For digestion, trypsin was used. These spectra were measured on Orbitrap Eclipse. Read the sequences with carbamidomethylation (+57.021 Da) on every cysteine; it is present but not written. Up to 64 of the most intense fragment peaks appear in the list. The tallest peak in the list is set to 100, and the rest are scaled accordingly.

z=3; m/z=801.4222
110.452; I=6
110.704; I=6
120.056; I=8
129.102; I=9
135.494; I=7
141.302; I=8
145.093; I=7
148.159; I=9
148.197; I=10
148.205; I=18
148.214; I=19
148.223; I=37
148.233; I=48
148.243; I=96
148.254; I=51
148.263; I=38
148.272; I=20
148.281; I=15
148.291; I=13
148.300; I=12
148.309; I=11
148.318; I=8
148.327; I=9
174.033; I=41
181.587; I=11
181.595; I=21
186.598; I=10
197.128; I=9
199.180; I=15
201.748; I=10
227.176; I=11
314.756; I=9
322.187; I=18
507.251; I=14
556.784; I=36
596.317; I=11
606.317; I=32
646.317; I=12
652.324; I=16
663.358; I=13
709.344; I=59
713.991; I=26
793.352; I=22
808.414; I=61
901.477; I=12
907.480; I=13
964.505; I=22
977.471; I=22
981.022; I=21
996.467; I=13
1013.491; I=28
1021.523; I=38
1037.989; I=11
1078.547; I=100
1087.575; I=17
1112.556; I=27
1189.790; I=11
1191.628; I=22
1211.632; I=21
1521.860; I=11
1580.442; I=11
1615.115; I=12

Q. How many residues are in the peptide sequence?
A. 23 residues.

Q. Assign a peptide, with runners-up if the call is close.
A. TQLNENVDVVVIGGGVVGCAVFR - 0.99

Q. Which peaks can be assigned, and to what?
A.
322.187	y2+
596.317	y12++
652.324	y5+
709.344	y6+
808.414	y7+
907.480	y8+
964.505	y9+
996.467	b9-NH3+
1013.491	b9+
1021.523	y10+
1078.547	y11+
1112.556	b10+
1191.628	y12+
1211.632	b11+

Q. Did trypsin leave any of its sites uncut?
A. Missed cleavages: none.